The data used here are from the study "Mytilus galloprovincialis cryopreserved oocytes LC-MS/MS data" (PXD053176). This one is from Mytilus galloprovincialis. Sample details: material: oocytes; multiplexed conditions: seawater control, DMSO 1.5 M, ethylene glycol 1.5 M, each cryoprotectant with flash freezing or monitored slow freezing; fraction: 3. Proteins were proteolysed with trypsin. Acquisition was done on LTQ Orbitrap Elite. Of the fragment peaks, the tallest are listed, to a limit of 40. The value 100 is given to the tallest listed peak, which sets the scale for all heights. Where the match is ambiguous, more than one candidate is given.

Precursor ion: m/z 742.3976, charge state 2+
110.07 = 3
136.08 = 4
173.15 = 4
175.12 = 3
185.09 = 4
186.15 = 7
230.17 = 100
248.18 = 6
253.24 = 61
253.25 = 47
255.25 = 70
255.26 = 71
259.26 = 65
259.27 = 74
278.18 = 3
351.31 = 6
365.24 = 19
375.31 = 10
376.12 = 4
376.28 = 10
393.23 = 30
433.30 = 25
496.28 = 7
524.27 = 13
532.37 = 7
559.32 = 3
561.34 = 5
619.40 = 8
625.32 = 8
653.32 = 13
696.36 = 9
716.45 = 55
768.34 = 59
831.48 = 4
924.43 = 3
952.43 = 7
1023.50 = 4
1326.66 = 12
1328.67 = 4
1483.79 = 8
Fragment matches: immonium Y (136.08), cleaved tag (230.17), a1 (365.24), int. MED (376.12), y1 (376.28), b1 (393.23), y2 (433.30), a2 (496.28), b2 (524.27), y3 (532.37), y4 (619.40), a3 (625.32), b3 (653.32), y5 (716.45), b4 (768.34), y6 (831.48), a6 (924.43), b6 (952.43), parent (1483.79)
Proposed sequence: (tmt)-YMEDPSVGK(tmt)
Assignment confidence: very high, 99%
Molecular formula: C60[13C]8H108N12[15N]2O20S; Monoisotopic mass: 1482.7794 Da; Intensity explained: 45%; Bonds covered: 8 of 8; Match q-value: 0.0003; Source protein: Dihydrolipoamide acetyltransferase component of pyruvate dehydrogenase complex (MGAL_10B015372, A0A8B6HAF5); Species: Mytilus galloprovincialis